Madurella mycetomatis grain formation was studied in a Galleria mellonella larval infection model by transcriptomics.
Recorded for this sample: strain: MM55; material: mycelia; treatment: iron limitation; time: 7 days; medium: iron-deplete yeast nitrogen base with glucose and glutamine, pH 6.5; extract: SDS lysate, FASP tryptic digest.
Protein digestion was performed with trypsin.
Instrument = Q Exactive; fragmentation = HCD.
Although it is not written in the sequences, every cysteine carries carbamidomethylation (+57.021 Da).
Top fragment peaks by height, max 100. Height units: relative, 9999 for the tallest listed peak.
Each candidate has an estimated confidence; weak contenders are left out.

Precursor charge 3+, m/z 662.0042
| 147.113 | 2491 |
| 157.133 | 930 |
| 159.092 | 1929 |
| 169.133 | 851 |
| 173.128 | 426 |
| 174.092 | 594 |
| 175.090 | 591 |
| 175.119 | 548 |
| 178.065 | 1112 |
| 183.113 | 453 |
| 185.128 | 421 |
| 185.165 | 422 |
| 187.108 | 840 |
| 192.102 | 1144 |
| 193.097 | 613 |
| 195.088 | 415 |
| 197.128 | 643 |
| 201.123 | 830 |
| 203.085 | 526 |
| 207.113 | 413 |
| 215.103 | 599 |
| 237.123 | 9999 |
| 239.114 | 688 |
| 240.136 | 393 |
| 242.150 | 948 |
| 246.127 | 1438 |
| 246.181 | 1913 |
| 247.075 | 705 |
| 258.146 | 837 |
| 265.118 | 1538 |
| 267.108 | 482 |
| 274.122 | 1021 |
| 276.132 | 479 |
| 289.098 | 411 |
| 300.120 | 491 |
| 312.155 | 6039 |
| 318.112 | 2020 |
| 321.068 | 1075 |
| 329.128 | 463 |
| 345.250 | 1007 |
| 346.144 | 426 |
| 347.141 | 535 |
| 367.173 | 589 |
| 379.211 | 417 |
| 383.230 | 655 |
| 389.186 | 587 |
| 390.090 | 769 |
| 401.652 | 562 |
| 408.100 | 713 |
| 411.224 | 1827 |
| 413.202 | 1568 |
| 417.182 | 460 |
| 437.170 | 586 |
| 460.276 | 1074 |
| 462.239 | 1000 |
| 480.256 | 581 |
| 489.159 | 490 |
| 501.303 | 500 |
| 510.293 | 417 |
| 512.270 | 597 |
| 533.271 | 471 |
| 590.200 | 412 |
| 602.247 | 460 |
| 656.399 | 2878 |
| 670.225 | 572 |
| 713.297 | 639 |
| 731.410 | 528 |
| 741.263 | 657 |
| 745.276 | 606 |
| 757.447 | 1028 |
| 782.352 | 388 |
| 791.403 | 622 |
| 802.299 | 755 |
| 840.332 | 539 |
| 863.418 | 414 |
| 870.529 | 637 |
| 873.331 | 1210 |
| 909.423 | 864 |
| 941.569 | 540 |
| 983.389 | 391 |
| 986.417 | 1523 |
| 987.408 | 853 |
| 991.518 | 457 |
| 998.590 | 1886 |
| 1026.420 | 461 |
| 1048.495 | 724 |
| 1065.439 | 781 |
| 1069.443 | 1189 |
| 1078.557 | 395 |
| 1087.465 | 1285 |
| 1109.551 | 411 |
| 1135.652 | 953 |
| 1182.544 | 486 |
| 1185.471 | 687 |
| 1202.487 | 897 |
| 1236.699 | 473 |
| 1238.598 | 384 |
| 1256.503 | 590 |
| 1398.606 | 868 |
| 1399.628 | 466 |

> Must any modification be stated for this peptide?
No, none to report.

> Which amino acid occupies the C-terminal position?
That is lysine (K).

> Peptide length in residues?
Number of residues: 19.

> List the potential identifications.
* GAICCSVTHGALTPVDVVK - high, 99%

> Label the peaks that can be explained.
| m/z | ion |
|---|---|
| 147.113 | y1 |
| 246.181 | y2 |
| 345.250 | y3 |
| 173.128 | y3²⁺ |
| 460.276 | y4 |
| 656.399 | y6 |
| 757.447 | y7 |
| 870.529 | y8 |
| 941.569 | y9 |
| 998.590 | y10 |
| 1135.652 | y11 |
| 1236.699 | y12 |
| 242.150 | b3 |
| 986.417 | b9 |
| 863.418 | y16-NH3²⁺ |

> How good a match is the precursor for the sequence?
Since the calculated m/z is 662.0045, the error works out to -0.5 ppm.

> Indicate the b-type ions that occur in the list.
b3 and b9.

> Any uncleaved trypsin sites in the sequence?
Zero.

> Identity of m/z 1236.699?
That peak, m/z 1236.699, is y12: the last 12 residues (THGALTPVDVVK), charge 1+.